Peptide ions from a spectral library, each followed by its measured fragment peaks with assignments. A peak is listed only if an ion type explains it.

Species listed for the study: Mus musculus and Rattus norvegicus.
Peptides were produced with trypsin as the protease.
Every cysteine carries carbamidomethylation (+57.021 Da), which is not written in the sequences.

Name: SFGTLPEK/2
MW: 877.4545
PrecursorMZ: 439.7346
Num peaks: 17
120.0810 30 F immonium
129.1022 11 y1-H2O
130.0864 7 y1-NH3
147.1128 11 y1
177.1029 5 int FG-CO
199.1072 4 int PE-CO
205.0966 3 int FG
207.1128 100 a2
227.1024 12 int PE
235.1084 8 b2
258.1461 4 y2-H2O
276.1575 5 y2
355.2004 5 y3-H2O
373.2081 56 y3
486.2925 7 y4
626.3504 6 y6-H2O
644.3602 34 y6
Estimated probability: 0.95